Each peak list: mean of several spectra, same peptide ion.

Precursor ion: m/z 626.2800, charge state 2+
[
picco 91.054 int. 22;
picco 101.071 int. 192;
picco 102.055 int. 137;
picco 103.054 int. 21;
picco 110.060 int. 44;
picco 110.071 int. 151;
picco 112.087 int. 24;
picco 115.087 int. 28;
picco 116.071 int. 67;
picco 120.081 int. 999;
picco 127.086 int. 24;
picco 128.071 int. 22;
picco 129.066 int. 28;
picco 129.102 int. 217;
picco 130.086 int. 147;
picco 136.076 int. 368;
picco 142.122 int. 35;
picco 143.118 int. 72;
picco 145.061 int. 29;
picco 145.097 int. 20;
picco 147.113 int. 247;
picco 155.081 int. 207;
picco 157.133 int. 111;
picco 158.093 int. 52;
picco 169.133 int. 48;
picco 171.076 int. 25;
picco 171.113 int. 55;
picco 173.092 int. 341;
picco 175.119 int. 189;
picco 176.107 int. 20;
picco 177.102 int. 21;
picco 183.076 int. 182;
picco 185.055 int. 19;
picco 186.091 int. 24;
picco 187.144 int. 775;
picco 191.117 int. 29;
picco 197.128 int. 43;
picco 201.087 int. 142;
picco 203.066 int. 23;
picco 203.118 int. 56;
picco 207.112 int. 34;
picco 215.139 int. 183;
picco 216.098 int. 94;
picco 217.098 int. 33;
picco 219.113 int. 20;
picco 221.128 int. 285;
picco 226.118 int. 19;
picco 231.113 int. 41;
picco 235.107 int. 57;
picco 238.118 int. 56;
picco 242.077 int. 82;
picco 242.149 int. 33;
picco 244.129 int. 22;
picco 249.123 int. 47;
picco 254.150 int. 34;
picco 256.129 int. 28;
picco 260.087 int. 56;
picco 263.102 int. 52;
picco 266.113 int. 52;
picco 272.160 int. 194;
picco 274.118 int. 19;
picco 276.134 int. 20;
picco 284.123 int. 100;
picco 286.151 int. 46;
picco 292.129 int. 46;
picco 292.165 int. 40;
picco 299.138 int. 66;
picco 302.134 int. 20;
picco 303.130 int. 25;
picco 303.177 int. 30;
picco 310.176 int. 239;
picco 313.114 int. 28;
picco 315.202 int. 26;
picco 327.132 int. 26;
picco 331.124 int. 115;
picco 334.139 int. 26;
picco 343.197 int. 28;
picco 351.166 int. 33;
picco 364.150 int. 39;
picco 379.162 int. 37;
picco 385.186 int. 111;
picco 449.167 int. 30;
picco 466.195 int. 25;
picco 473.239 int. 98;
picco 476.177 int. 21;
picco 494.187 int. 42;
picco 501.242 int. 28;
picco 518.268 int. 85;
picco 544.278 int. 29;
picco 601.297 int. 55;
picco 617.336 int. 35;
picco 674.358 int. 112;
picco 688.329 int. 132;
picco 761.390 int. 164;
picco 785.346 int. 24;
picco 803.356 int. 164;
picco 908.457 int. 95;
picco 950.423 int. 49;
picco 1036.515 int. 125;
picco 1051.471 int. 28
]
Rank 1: EATFDSGAYYK
Conf.: secure, 99%
Intensity explained: 47%
Ion assignments: a1 at 102.06; imm F at 120.08; y1-H2O at 129.10; y1-NH3 at 130.09; imm Y at 136.08; y1 at 147.11; a2 at 173.09; b2-H2O at 183.08; b2 at 201.09; int. SGA at 216.10; int. SGA 13C at 217.10; int. DSG-H2O at 242.08; int. DSG at 260.09; b3-H2O at 284.12; int. GAY at 292.13; y2-H2O at 292.17; b3 at 302.13; y2 at 310.18; int. DSGA at 331.12; int. TFD at 364.15; int. SGAY at 379.16; y3 at 473.24; y4 at 544.28; y5 at 601.30; y6 at 688.33; y7-H2O at 785.35; y7 at 803.36; y8 at 950.42; y9 at 1051.47

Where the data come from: Species of origin: Escherichia coli. Fragment ions were generated by HCD.